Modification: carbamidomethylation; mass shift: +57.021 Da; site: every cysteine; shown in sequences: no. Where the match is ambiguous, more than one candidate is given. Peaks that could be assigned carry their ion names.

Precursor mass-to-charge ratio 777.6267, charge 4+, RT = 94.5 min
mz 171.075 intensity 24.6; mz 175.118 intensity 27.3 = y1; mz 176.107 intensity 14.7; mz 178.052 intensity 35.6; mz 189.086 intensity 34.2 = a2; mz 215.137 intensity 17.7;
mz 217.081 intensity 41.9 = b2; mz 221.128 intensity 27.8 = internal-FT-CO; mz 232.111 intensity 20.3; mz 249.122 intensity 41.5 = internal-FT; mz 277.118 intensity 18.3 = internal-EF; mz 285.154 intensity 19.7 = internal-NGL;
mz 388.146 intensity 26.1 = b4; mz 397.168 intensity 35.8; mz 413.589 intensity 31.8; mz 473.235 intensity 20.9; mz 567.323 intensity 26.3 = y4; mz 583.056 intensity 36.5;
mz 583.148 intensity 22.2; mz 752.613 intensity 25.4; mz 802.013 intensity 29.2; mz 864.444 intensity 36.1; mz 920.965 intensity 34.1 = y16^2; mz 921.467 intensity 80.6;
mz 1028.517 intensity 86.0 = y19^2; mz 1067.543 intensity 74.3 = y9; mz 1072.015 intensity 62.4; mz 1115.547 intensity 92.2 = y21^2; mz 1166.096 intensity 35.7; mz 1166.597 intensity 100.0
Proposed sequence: SENGLEFTSSGSANTETTKVNGSLETKYR
Chance of being right: 90%
Elemental formula: C129H207N37O52
Theoretical neutral mass: 3106.4691 Da
Precursor mass error: +2.8 ppm
Share of listed intensity explained: 47%
Backbone bonds with an ion: 8 of 28
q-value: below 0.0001
Order not fixed by the main ion series: S1-E2, N3-G4, L5-T8, G11-A13, N14-V20, N21-E25, T26-Y28

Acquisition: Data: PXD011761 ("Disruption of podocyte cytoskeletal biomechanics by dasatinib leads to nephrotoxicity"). The sample material stems from Mus musculus. The digesting enzyme was trypsin. The spectra were recorded on Q Exactive.